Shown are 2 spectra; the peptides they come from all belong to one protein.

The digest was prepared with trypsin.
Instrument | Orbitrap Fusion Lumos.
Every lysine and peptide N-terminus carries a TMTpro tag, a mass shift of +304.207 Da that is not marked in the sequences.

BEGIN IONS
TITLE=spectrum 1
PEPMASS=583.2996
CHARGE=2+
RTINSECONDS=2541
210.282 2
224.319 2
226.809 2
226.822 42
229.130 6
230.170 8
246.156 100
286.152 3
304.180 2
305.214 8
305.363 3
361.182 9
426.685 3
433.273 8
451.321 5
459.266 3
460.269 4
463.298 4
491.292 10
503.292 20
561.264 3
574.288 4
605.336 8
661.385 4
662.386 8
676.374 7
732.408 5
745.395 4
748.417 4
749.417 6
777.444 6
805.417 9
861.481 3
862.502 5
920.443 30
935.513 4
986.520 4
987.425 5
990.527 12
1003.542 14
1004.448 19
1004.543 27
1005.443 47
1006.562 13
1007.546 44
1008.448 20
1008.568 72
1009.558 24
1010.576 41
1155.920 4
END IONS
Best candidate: WNAEN[Deamidated]AR (confidence 0.98)
Peak annotations: 246.156 (y2); 361.182 (y3); 561.264 (y5); 491.292 (b1); 605.336 (b2); 676.374 (b3); 805.417 (b4); 920.443 (b5); 229.130 (y2-NH3); 463.298 (a1); 574.288 (precursor-H2O++); 305.214 (intact tag)

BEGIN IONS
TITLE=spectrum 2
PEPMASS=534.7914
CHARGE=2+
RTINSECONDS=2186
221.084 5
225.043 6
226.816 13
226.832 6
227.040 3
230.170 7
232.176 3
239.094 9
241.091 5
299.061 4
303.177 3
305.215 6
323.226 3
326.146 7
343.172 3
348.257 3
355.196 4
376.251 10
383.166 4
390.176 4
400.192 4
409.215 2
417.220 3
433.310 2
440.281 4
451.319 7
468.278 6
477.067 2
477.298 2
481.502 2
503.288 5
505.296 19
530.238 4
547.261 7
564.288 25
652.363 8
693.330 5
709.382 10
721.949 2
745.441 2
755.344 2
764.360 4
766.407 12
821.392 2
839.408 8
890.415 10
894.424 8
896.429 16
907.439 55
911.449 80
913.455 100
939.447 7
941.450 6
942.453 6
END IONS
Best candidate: AQ[Deamidated]FGGQR (confidence 0.99)
Peak annotations: 303.177 (y2); 417.220 (y4); 564.288 (y5); 693.330 (y6); 376.251 (b1); 505.296 (b2); 652.363 (b3); 709.382 (b4); 766.407 (b5); 343.172 (y3-NH3); 400.192 (y4-NH3); 547.261 (y5-NH3); 348.257 (a1); 477.298 (a2); 390.176 (internal FGGQ); 305.215 (intact tag)

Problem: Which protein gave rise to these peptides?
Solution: DNA-directed RNA polymerase subunit beta (rpoB, Q6MJ09).

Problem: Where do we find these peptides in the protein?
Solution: WNAENAR (1176-1182), AQFGGQR (1300-1306).

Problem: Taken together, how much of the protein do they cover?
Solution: Coverage 1% (14/1412 residues).